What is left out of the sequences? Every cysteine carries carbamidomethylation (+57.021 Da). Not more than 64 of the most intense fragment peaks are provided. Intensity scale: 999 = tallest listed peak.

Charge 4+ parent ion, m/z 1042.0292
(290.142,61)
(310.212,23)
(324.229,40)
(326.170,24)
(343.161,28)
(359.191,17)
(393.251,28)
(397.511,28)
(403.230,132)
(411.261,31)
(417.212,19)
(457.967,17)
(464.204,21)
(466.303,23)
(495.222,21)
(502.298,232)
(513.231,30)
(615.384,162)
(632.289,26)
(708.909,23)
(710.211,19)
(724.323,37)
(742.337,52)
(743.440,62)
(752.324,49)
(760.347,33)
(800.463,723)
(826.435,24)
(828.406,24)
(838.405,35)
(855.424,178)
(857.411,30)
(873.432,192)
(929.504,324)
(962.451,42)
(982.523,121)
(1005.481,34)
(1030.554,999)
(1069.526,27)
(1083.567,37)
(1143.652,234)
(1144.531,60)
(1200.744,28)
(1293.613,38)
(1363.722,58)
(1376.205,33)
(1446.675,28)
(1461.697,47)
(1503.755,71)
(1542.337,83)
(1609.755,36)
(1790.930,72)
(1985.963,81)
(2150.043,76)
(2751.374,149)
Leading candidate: GSEGSITQIPILSMPSDDISHPIPDLTGYITEGQIVLDR
Reliability: very likely
Other candidates: none
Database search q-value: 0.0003; Source protein: V-type ATP synthase beta chain (atpB, A0A0B7GQB5); Neutral mass: 4164.088 Da; Order not fixed by the main ion series: G1-T7, P10-I11, L12-M14, P15-T27, G28-I30, L37-R39
Marked peaks: int IPI (324.229); int IPD (326.170); int GSIT (359.191); y3+ (403.230); int PILS (411.261); y4+ (502.298); b6-H2O+ (513.231); y5+ (615.384); b7+ (632.289); b8-H2O+ (742.337); y6+ (743.440); b8+ (760.347); y7+ (800.463); b9-H2O+ (855.424); b9+ (873.432); y8+ (929.504); y9+ (1030.554); b11+ (1083.567); y12+ (1363.722); y25++ (1376.205); y25+ (2751.374)

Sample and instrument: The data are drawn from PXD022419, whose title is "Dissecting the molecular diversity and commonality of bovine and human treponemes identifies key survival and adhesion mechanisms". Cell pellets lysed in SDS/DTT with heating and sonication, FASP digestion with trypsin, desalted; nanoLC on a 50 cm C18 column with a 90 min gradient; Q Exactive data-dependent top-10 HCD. Sample conditions: organism: Treponema phagedenis; material: cell pellet. Proteins were cut into peptides with trypsin. Acquired on Q Exactive.